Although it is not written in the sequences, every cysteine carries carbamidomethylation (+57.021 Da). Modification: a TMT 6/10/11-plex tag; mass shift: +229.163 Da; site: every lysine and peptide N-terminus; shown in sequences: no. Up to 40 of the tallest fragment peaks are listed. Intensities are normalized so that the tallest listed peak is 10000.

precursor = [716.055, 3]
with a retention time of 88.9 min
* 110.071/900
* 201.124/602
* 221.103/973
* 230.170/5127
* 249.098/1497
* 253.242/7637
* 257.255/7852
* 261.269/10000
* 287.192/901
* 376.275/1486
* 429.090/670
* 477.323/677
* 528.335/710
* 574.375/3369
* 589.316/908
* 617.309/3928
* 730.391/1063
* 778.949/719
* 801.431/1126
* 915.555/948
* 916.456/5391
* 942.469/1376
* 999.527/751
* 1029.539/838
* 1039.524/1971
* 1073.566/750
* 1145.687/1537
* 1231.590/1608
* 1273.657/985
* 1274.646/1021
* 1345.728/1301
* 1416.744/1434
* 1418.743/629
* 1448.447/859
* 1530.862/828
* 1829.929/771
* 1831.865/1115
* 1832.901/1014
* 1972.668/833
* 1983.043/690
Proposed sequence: GNSEIADLSDANRPTK, near certain
Theoretical neutral mass: 2145.1432 Da
Protein: Mitochondria-eating protein C-terminal domain-containing protein (MGAL_10B041261, A0A8B6BPI8)
Species: Mytilus galloprovincialis
Neutral mass: 2145.143 Da
Assignments: b_7 = 916.456; cleaved tag = 230.170; b_4 = 617.309; y_3 = 574.375; b_10 = 1231.590; y_1 = 376.275; y_10 = 1345.728; b_6 = 801.431; b_5 = 730.391; y_6 = 915.555; a_4 = 589.316; b_1 = 287.192; b_8 = 1029.539; y_2 = 477.323

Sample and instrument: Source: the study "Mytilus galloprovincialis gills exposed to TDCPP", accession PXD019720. The biological material was derived from Mytilus galloprovincialis. Experimental condition: run type: fraction series; material: gills; mixed conditions: control, solvent control (acetone) and TDCPP 10 µg/L at 7 and 28 days; extract: high pH reversed-phase peptide fraction; fraction: fraction 3. Proteolysis was carried out with trypsin. The instrument was LTQ Orbitrap Elite.